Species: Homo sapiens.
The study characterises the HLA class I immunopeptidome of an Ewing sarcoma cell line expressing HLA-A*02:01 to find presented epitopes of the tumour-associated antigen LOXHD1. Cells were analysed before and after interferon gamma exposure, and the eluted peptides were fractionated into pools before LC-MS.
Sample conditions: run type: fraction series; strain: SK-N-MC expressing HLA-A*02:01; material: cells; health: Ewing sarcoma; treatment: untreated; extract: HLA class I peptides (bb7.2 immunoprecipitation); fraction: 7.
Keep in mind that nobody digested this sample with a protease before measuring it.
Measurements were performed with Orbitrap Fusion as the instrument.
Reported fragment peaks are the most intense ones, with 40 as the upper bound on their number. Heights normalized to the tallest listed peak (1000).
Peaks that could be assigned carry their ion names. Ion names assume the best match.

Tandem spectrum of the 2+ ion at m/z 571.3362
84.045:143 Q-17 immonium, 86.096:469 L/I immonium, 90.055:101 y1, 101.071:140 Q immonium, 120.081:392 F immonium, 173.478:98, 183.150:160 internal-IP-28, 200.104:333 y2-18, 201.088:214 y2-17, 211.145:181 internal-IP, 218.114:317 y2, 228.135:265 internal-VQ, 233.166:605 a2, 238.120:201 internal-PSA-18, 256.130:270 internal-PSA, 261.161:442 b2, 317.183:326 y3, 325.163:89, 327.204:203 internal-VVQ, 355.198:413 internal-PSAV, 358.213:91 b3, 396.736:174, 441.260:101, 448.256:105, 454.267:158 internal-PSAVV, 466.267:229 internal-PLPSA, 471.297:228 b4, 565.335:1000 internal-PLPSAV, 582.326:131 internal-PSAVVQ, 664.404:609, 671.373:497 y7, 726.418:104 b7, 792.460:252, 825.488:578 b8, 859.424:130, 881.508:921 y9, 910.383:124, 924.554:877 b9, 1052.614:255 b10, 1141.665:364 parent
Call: FIPLPSAVVQA, 0.99
Modified residues: none; Molecular formula: C55H88N12O14; Calculated mass: 1140.6543 Da; Matched intensity: 86%; Bond coverage: 7 of 10; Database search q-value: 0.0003; Source protein: Epimerase family protein SDR39U1 (SDR39U1, Q9NRG7); Observed mass: 1140.658 Da; Residues the ladder does not order: F1-I2, P5-A7